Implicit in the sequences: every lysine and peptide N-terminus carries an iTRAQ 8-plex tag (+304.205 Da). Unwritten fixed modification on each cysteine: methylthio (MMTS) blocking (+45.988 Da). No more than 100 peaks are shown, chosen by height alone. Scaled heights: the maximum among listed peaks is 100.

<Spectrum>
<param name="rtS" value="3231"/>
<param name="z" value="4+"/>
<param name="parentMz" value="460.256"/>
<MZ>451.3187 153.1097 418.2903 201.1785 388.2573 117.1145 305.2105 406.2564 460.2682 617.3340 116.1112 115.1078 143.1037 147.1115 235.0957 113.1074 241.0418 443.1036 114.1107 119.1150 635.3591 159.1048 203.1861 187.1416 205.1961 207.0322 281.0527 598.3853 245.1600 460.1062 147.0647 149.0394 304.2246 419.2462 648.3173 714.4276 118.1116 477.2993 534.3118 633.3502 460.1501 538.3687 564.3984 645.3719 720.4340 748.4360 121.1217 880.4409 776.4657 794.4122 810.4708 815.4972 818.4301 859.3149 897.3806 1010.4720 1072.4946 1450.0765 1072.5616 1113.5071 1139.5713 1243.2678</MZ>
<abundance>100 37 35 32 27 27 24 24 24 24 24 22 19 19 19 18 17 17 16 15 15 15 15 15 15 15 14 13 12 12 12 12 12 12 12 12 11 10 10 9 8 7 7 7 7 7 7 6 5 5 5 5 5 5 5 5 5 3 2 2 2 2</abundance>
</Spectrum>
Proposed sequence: TAGTICLETFK
Match confidence: almost certain, 99%
Modified residues: only the fixed ones | Molecular formula: C67[13C]14H136N18[15N]2O23S2 | Calculated mass: 1836.9939 Da | Intensity explained: 39% | Backbone bonds with an ion: 8 of 10 | Measured neutral mass: 1836.995 Da | Residues the ladder does not order: C6-E8
Fragment matches: 113.1074 (reporter ion); 114.1107 (reporter ion); 115.1078 (reporter ion); 116.1112 (reporter ion); 117.1145 (reporter ion); 118.1116 (reporter ion); 119.1150 (reporter ion); 121.1217 (reporter ion); 305.2105 (whole tag); 406.2564 (b1); 451.3187 (y1); 477.2993 (b2); 534.3118 (b3); 598.3853 (y2); 635.3591 (b4); 748.4360 (b5); 810.4708 (y4-H2O); 1072.5616 (y6-H2O); 1139.5713 (b8)

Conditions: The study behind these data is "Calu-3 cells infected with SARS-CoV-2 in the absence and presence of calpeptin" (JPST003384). Sample: Homo sapiens. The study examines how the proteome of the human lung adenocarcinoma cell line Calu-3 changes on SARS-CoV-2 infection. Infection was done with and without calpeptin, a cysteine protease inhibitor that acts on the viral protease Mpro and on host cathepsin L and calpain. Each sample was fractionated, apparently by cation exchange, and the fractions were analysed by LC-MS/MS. Experimental condition: strain: Calu-3; material: cells. The digesting enzyme was trypsin. Instrument for these spectra: TripleTOF 5600.